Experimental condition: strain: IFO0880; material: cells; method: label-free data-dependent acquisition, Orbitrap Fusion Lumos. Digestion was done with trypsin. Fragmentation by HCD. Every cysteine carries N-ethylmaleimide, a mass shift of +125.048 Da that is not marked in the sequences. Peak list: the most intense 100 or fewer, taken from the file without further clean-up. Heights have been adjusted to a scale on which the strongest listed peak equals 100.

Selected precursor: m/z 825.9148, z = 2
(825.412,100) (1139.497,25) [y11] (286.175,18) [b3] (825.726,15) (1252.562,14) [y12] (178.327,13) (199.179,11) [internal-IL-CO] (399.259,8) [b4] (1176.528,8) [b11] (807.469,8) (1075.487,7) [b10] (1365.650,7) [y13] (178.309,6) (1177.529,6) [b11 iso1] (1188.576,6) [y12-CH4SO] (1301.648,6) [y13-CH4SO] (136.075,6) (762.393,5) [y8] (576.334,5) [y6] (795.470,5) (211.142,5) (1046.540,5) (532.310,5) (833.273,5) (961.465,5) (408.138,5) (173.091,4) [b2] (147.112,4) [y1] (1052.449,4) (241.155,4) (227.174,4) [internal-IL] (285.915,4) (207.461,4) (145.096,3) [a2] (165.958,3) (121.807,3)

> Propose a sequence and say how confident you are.
TAILIDDM[Oxidation]ADTGGTIK
Match confidence: very strong

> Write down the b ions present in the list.
b2, b3, b4, b10 and b11.

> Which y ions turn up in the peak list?
y1, y6, y8, y11, y12 and y13.

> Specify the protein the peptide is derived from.
ribose-phosphate diphosphokinase (RHTO0S_04e01794g, A0A061AWN5, Rhodotorula toruloides), residues 275 to 290 (not unique: other genes encoding it, 2).